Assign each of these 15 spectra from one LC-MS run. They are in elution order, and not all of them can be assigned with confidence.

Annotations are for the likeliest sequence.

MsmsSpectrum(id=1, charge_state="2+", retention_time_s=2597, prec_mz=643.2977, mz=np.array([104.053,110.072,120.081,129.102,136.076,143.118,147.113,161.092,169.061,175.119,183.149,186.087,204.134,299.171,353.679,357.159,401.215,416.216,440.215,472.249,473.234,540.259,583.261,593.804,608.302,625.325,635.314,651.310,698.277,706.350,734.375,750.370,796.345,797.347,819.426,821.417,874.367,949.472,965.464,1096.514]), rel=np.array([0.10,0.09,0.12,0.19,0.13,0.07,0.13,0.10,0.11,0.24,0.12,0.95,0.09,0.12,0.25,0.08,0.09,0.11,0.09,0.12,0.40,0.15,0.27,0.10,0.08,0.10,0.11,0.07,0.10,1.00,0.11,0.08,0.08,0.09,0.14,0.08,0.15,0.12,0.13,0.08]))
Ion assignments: 104.053 [imm. M]; 136.076 [imm. Y]; 161.092 [a2]; 175.119 [y1]; 401.215 [y3]; 472.249 [y4]; 583.261 [y11-H2O²⁺]; 635.314 [y5]; 734.375 [y6]; 949.472 [y9]; 1096.514 [y10]
Possible peptides:
1. TSM[+15.9949]GSAVYAPER picked at isotope +1 98%
Matched intensity: 22% | Precursor neutral mass: 1284.581 Da (M+1 peak)

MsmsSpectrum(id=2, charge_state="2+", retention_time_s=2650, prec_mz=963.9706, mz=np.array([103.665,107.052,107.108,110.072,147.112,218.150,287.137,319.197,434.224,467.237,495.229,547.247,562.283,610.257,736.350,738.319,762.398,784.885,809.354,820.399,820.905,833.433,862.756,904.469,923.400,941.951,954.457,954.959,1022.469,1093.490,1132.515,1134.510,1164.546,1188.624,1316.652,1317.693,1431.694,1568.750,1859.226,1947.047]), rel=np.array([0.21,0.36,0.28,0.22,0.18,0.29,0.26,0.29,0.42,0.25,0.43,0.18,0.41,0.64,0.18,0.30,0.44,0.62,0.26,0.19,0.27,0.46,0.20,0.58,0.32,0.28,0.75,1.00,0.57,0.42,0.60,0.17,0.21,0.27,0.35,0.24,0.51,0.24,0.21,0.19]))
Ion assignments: 110.072 [imm. H]; 147.112 [y1]; 218.150 [y2]; 287.137 [b3]; 319.197 [y3]; 434.224 [y4]; 467.237 [a5]; 495.229 [b5]; 547.247 [b12²⁺]; 562.283 [y5]; 610.257 [b6]; 738.319 [b8]; 762.398 [y7]; 784.885 [y16²⁺]; 809.354 [b9]; 820.399 [y17²⁺]; 820.905 [y17²⁺ 13C]; 833.433 [y8]; 904.469 [y9]; 923.400 [b10]; 954.457 [precursor-H2O²⁺]; 954.959 [precursor-NH3²⁺]; 1022.469 [b11]; 1093.490 [b12]; 1164.546 [b13]; 1188.624 [y12]; 1431.694 [y15]; 1568.750 [y16]
Possible peptides:
1. TGQAHDGAANVAATVQDTAK picked at isotope +1 99%
Matched intensity: 77% | Precursor neutral mass: 1925.927 Da (M+1 peak)

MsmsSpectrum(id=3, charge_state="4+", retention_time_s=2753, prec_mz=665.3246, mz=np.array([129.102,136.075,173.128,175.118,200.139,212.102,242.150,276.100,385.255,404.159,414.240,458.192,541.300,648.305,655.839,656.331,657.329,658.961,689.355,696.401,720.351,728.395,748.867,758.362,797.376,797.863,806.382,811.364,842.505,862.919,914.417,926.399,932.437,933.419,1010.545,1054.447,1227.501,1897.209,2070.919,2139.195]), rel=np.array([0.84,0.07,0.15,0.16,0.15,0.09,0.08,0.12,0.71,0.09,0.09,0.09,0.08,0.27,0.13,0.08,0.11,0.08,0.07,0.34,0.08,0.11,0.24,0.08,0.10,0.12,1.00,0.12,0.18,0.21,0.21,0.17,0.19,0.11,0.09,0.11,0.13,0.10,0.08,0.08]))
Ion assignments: 175.118 [y1]; 200.139 [b2]; 385.255 [y3]; 541.300 [y10²⁺]; 655.839 [y12²⁺]; 657.329 [b7]; 696.401 [y6]; 720.351 [y13²⁺]; 748.867 [y14²⁺]; 758.362 [b8]; 797.376 [y15-H2O²⁺]; 797.863 [y15-NH3²⁺]; 806.382 [y15²⁺]; 862.919 [y16²⁺]; 914.417 [b10-H2O]; 932.437 [b10]; 1010.545 [y9]
Possible peptides:
1. AKPASSDTSSLN[+0.9840]GENDAGEKPVDPIR picked at isotope +2 90%
Matched intensity: 55% | Precursor neutral mass: 2657.269 Da (M+2 peak)

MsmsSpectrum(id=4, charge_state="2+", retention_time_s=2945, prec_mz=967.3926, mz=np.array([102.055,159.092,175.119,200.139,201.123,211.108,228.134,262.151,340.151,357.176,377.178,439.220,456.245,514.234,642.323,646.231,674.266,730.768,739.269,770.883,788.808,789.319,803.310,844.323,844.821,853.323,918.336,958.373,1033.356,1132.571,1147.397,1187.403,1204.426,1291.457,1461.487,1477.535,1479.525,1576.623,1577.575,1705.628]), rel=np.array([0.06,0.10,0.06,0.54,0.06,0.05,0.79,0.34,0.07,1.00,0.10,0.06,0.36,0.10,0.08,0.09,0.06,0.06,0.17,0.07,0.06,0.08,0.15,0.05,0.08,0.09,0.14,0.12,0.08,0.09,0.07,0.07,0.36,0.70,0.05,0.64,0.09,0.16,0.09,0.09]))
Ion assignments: 102.055 [imm. E]; 159.092 [imm. W]; 175.119 [y1]; 200.139 [a2]; 211.108 [b2-NH3]; 228.134 [b2]; 262.151 [y2]; 340.151 [b3-NH3]; 357.176 [b3]; 377.178 [y3]; 439.220 [b4-NH3]; 456.245 [b4]; 514.234 [y4]; 642.323 [b5]; 646.231 [y11²⁺]; 674.266 [y5]; 739.269 [y12²⁺]; 788.808 [y13²⁺]; 803.310 [y6]; 844.323 [y14-H2O²⁺]; 844.821 [y14-NH3²⁺]; 853.323 [y14²⁺]; 918.336 [y7]; 958.373 [precursor-NH3²⁺]; 1033.356 [y8]; 1147.397 [y9]; 1187.403 [y10-NH3]; 1204.426 [y10]; 1291.457 [y11]; 1477.535 [y12]
Possible peptides:
1. NIEVWSGNDDEC[+57.0215]HDSR picked at isotope +1 99%
Matched intensity: 89% | Precursor neutral mass: 1932.771 Da (M+1 peak)

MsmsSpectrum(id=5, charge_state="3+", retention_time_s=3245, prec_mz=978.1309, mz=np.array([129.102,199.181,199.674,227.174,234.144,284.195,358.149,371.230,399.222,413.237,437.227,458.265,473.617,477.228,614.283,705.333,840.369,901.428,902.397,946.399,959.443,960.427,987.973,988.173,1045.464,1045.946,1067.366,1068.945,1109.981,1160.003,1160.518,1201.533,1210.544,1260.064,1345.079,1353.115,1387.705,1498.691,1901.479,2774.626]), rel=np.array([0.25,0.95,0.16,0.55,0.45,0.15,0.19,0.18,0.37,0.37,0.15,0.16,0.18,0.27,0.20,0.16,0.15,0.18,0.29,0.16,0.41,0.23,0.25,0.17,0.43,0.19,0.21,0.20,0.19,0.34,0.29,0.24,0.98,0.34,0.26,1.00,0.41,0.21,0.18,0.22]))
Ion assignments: 129.102 [y1-H2O]; 199.181 [a2]; 227.174 [b2]; 234.144 [y2]; 284.195 [b3]; 399.222 [internal LGEV]; 413.237 [b4]; 477.228 [y4]; 614.283 [y5]; 901.428 [y8]; 987.973 [y18²⁺]; 1045.464 [y19²⁺]; 1160.003 [y21²⁺]; 1201.533 [y22-H2O²⁺]; 1210.544 [y22²⁺]; 1260.064 [y23²⁺]; 1353.115 [y25²⁺]
Possible peptides:
1. LLGEVTTQDDKIDESQNGSSSLHQDSK picked at isotope +1 90%
Matched intensity: 60% | Precursor neutral mass: 2931.371 Da (M+1 peak)

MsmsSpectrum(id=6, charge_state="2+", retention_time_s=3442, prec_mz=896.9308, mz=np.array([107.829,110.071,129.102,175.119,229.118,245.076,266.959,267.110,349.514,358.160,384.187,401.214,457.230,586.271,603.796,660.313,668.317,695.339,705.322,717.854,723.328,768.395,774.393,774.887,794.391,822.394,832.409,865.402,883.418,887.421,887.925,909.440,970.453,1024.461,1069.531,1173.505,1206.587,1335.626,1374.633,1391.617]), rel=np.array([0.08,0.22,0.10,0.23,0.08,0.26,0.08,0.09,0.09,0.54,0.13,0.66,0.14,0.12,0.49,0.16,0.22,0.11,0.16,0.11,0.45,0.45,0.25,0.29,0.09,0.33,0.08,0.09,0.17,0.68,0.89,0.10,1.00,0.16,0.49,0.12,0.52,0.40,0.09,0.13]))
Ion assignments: 110.071 [imm. H]; 175.119 [y1]; 229.118 [internal DL]; 245.076 [b2]; 267.110 [internal EH]; 358.160 [b3]; 384.187 [y3-NH3]; 401.214 [y3]; 457.230 [b4]; 586.271 [b5]; 603.796 [y11²⁺]; 668.317 [y12²⁺]; 695.339 [a6]; 705.322 [b6-H2O]; 717.854 [y13²⁺]; 723.328 [b6]; 768.395 [y7]; 774.393 [y14²⁺]; 822.394 [b7]; 865.402 [y8-H2O]; 883.418 [y8]; 887.421 [precursor-H2O²⁺]; 887.925 [precursor-NH3²⁺]; 909.440 [b8]; 970.453 [y9]; 1024.461 [b9]; 1069.531 [y10]; 1206.587 [y11]; 1335.626 [y12]; 1374.633 [b13-NH3]
Possible peptides:
1. EDLVEHVSDNGPVPER picked at isotope +1 99%
Matched intensity: 89% | Precursor neutral mass: 1791.847 Da (M+1 peak)

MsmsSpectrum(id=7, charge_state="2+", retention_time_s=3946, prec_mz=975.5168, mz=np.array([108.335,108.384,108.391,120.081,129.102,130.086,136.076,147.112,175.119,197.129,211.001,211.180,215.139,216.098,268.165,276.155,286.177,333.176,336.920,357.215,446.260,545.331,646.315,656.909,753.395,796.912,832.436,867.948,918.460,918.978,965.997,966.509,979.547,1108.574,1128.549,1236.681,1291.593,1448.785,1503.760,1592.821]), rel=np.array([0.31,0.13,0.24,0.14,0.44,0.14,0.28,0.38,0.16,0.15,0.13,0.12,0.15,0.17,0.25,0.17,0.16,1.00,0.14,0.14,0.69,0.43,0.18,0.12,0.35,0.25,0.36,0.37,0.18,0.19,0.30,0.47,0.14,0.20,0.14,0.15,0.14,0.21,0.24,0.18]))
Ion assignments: 129.102 [y1-H2O]; 130.086 [y1-NH3]; 136.076 [imm. Y]; 147.112 [y1]; 197.129 [b2-H2O]; 215.139 [b2]; 216.098 [internal ASG]; 268.165 [b3-H2O]; 276.155 [y2]; 286.177 [b3]; 333.176 [y3]; 357.215 [b4]; 446.260 [y4]; 545.331 [y5]; 646.315 [b13²⁺]; 753.395 [y14²⁺]; 796.912 [y15²⁺]; 832.436 [y16²⁺]; 867.948 [y17²⁺]; 918.460 [y18²⁺]; 965.997 [precursor-H2O²⁺]; 966.509 [precursor-NH3²⁺]; 979.547 [y9]; 1108.574 [y10]; 1128.549 [b12]; 1236.681 [y11]; 1503.760 [b15]; 1592.821 [y15]
Possible peptides:
1. LTAASGPDKEASYIVIGEK picked at isotope +1 99%
Matched intensity: 80% | Precursor neutral mass: 1949.019 Da (M+1 peak)

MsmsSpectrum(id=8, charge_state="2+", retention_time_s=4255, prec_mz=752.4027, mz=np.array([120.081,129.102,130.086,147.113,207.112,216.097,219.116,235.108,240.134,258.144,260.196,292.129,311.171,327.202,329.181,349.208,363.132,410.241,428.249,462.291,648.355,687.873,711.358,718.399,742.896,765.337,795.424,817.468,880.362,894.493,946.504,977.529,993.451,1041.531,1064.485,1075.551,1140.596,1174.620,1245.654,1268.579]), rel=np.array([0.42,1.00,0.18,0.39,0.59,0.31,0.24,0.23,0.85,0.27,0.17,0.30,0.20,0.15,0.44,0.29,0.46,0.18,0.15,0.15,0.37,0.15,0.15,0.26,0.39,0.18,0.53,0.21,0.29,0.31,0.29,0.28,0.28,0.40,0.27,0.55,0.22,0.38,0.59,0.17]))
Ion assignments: 129.102 [y1-H2O]; 130.086 [y1-NH3]; 147.113 [y1]; 240.134 [b2-H2O]; 258.144 [b2]; 260.196 [y2]; 311.171 [b3-H2O]; 329.181 [b3]; 410.241 [b4-H2O]; 428.249 [b4]; 718.399 [y6]; 742.896 [precursor-H2O²⁺]; 817.468 [y7]; 946.504 [y8]; 1075.551 [y9]; 1174.620 [y10]; 1245.654 [y11]
Possible peptides:
1. EKAVEEVSEELLK picked at isotope +1 99%
Matched intensity: 49% | Precursor neutral mass: 1502.791 Da (M+1 peak)

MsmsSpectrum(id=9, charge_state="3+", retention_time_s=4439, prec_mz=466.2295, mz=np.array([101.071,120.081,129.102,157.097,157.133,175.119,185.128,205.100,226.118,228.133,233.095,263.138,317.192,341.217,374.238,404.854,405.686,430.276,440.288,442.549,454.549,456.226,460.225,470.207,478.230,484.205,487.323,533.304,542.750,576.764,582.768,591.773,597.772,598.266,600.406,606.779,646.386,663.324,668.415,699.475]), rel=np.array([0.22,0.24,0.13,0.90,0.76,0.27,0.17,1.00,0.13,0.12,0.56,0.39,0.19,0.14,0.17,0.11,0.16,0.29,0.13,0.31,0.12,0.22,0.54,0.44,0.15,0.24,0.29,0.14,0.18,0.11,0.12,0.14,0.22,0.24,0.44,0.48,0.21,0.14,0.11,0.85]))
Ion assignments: 101.071 [imm. Q]; 157.133 [a2]; 175.119 [y1]; 185.128 [b2]; 317.192 [y3]; 404.854 [y11³⁺]; 430.276 [y4]; 442.549 [y12³⁺]; 460.225 [precursor-H2O³⁺]; 542.750 [y10²⁺]; 597.772 [y11-H2O²⁺]; 598.266 [y11-NH3²⁺]; 606.779 [y11²⁺]; 663.324 [y12²⁺]
Possible peptides:
1. ALQESLASELAAR with a calcium ion in place of two protons (+37.947 Da) (unlocalised) 90%
Precursor neutral mass: 1395.667 Da

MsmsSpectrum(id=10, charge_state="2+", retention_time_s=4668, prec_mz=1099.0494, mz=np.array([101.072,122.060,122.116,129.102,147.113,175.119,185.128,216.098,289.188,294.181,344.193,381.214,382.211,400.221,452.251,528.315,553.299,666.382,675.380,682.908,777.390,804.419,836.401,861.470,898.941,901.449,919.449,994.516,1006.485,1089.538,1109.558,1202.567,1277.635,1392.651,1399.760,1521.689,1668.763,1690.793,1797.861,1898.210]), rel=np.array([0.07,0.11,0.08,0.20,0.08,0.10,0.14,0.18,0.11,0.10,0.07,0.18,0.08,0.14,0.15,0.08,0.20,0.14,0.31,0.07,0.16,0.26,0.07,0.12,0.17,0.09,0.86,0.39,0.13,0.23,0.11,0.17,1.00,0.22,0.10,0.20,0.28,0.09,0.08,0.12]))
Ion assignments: 101.072 [imm. Q]; 129.102 [y1-H2O]; 147.113 [y1]; 185.128 [b2]; 216.098 [internal SQ]; 294.181 [y2]; 344.193 [internal SQK]; 381.214 [y3]; 382.211 [b4-H2O]; 400.221 [b4]; 452.251 [y4]; 528.315 [b5]; 553.299 [y5]; 666.382 [y6]; 675.380 [b6]; 804.419 [b7]; 898.941 [y17²⁺]; 901.449 [b8-H2O]; 919.449 [b8]; 994.516 [y10]; 1006.485 [y19²⁺]; 1089.538 [precursor-H2O²⁺]; 1109.558 [y11]; 1202.567 [b11]; 1277.635 [y13]; 1392.651 [y14]; 1521.689 [y15]; 1668.763 [y16]; 1797.861 [b18-H2O]
Possible peptides:
1. LASQKFEDPADGEAALTASFK picked at isotope +1 99%
Matched intensity: 85% | Precursor neutral mass: 2196.084 Da (M+1 peak)

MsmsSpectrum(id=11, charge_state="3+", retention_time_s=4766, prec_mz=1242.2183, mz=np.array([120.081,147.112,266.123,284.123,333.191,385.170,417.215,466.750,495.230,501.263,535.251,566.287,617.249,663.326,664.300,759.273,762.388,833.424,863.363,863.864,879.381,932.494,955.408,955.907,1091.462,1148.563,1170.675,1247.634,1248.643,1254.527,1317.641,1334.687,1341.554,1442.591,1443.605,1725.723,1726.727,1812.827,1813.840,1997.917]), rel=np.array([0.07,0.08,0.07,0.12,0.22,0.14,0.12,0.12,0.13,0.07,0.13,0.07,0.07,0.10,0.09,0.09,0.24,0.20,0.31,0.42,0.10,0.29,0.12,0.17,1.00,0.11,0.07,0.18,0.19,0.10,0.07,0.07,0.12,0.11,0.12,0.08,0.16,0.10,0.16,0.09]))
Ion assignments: 120.081 [imm. F]; 147.112 [y1]; 266.123 [b2]; 284.123 [internal PGE]; 333.191 [y2]; 385.170 [internal PGET]; 417.215 [b8²⁺]; 466.750 [b9²⁺]; 495.230 [b4]; 501.263 [b10-H2O²⁺]; 535.251 [y4]; 663.326 [b6]; 664.300 [y5]; 762.388 [b7]; 833.424 [b8]; 863.363 [y15²⁺]; 863.864 [y15²⁺ 13C]; 879.381 [y7]; 932.494 [b9]; 955.408 [y17²⁺]; 955.907 [y17²⁺ 13C]; 1091.462 [y9]; 1148.563 [b11]; 1247.634 [b12]; 1248.643 [b12 13C]; 1254.527 [y10]; 1317.641 [b13-NH3]; 1341.554 [y11]; 1442.591 [y12]; 1443.605 [y12 13C]; 1725.723 [y15]; 1726.727 [y15 13C]; 1812.827 [b17]; 1813.840 [b17 13C]
Possible peptides:
1. HQQTPAVAVSEVSFTDDPSPGETSYPDNTESDWK picked at isotope +3 99%
Matched intensity: 93% | Precursor neutral mass: 3723.633 Da (M+3 peak)

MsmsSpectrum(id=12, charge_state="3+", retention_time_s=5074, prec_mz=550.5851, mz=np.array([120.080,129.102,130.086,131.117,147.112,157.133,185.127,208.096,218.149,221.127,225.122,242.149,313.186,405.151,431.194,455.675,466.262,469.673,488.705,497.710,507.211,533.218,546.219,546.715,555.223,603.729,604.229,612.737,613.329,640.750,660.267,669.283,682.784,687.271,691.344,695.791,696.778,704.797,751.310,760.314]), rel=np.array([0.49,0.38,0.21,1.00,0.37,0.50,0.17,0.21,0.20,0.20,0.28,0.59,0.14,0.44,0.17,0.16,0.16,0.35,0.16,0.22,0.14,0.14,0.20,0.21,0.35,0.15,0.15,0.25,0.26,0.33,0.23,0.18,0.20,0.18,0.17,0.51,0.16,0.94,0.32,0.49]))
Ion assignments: 120.080 [imm. F]; 129.102 [y1-H2O]; 130.086 [y1-NH3]; 147.112 [y1]; 157.133 [internal AL-CO]; 185.127 [internal AL]; 218.149 [y2]; 225.122 [b2-NH3]; 242.149 [b2]; 313.186 [b3]; 466.262 [y4]; 488.705 [y8-H2O²⁺]; 497.710 [y8²⁺]; 546.219 [y9-H2O²⁺]; 546.715 [y9-NH3²⁺]; 555.223 [y9²⁺]; 603.729 [y10-H2O²⁺]; 604.229 [y10-NH3²⁺]; 612.737 [y10²⁺]; 613.329 [y5]; 660.267 [y11-H2O²⁺]; 669.283 [y11²⁺]; 695.791 [y12-H2O²⁺]; 704.797 [y12²⁺]; 760.314 [y13-NH3²⁺]
Possible peptides:
1. LQALDDDEVFTFAK with a calcium ion in place of two protons (+37.947 Da); the site is not settled 90%
Precursor neutral mass: 1648.733 Da

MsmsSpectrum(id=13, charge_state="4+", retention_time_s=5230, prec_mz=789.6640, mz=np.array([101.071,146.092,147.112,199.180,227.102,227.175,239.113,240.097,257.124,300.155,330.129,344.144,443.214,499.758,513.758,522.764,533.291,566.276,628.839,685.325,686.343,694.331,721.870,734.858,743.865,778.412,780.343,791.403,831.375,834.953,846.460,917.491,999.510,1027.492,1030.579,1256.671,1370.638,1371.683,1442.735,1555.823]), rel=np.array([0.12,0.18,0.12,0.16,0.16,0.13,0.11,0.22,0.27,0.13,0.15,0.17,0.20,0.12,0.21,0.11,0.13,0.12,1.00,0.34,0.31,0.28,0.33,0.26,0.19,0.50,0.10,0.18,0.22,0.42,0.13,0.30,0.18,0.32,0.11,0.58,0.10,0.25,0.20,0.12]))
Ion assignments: 101.071 [a1]; 147.112 [y1]; 199.180 [internal IL-CO]; 227.102 [internal PE]; 227.175 [internal IL]; 239.113 [b2-H2O]; 240.097 [b2-NH3]; 257.124 [b2]; 300.155 [internal LAD]; 330.129 [internal DDV]; 344.144 [internal LDD]; 443.214 [internal VLDD]; 513.758 [b10-H2O²⁺]; 522.764 [b10²⁺]; 533.291 [y4]; 628.839 [y11²⁺]; 685.325 [b13-H2O²⁺]; 694.331 [b13²⁺]; 721.870 [y13²⁺]; 734.858 [b14-H2O²⁺]; 743.865 [b14²⁺]; 778.412 [y14²⁺]; 791.403 [b15-H2O²⁺]; 831.375 [b8-NH3]; 834.953 [y15²⁺]; 846.460 [y7]; 917.491 [y8]; 999.510 [y18²⁺]; 1027.492 [b10-NH3]; 1030.579 [y9]; 1256.671 [y11]; 1370.638 [b13-NH3]; 1442.735 [y13]; 1555.823 [y14]
Possible peptides:
1. QQPVHSNGPVLDDVILADPEIAEAIKEEK picked at isotope +1 99%
Matched intensity: 88% | Precursor neutral mass: 3154.627 Da (M+1 peak)

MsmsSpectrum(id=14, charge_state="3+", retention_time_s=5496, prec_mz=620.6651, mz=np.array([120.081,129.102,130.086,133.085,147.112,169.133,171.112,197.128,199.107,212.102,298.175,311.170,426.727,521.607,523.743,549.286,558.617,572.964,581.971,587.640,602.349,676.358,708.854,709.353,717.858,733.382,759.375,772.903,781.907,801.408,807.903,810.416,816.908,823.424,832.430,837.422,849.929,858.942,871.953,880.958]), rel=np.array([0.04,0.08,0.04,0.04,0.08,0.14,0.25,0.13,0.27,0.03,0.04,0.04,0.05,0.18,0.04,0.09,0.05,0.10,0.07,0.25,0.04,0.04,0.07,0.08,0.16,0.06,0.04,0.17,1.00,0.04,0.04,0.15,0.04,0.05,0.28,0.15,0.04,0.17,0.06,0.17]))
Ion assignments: 129.102 [y1-H2O]; 130.086 [y1-NH3]; 147.112 [y1]; 169.133 [a2]; 171.112 [internal PT-CO]; 197.128 [b2]; 199.107 [internal PT]; 212.102 [internal PN]; 298.175 [b3]; 311.170 [internal PNV]; 521.607 [y14³⁺]; 587.640 [y16³⁺]; 602.349 [y5]; 676.358 [y12²⁺]; 733.382 [y13²⁺]; 772.903 [y14-H2O²⁺]; 781.907 [y14²⁺]; 823.424 [y15-H2O²⁺]; 832.430 [y15²⁺]; 871.953 [y16-H2O²⁺]; 880.958 [y16²⁺]
Possible peptides:
1. VPTPNVSVVDLVVQVEK and a calcium ion in place of two protons (+37.947 Da), position not fixed by the fragments 40%
Precursor neutral mass: 1858.973 Da

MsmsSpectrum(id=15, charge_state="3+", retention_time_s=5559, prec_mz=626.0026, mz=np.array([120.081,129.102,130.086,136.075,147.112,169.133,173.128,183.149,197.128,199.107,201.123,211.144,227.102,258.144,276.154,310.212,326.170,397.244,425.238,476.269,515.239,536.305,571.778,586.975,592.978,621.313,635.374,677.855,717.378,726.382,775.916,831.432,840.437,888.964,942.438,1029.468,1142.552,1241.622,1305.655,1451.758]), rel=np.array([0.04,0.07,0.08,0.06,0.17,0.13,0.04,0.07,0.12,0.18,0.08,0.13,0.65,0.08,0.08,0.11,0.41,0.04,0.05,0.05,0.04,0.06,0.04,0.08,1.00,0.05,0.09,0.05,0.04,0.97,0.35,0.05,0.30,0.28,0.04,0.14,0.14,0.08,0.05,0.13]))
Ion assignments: 129.102 [y1-H2O]; 130.086 [y1-NH3]; 147.112 [y1]; 169.133 [a2]; 173.128 [internal LS-CO]; 183.149 [internal PL-CO]; 197.128 [b2]; 199.107 [internal PE-CO]; 201.123 [internal LS]; 211.144 [internal PL]; 227.102 [internal PE]; 258.144 [y2-H2O]; 276.154 [y2]; 310.212 [internal VPL]; 326.170 [b3]; 397.244 [a4]; 425.238 [b4]; 476.269 [y4]; 515.239 [y9²⁺]; 536.305 [internal PEVPL]; 571.778 [y10²⁺]; 592.978 [y16³⁺]; 621.313 [y11²⁺]; 635.374 [b6]; 677.855 [y12²⁺]; 717.378 [y13-H2O²⁺]; 726.382 [y13²⁺]; 775.916 [y14²⁺]; 831.432 [y15-H2O²⁺]; 840.437 [y15²⁺]; 888.964 [y16²⁺]; 942.438 [y8]; 1029.468 [y9]; 1142.552 [y10]; 1241.622 [y11]; 1451.758 [y13]
Possible peptides:
1. VPEVPLVLSDTVESIEK plus a sodium ion in place of a proton (+21.982 Da), site not determined 90%
Precursor neutral mass: 1874.986 Da

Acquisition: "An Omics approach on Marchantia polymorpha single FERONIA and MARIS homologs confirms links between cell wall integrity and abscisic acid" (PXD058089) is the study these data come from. Species sampled: Marchantia polymorpha. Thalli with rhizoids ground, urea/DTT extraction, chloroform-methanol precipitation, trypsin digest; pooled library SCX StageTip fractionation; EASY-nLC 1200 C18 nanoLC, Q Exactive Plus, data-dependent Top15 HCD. Recorded for this sample: run type: fraction series; material: thallus with rhizoids; pooled conditions: Tak-1, Tak-2, Mpfer-1, Mpmri-1; extract: strong cation exchange fractionation; fraction: SCX fraction 6. Cleaved with trypsin. Precursors were fragmented using HCD; instrument: Q Exactive Plus.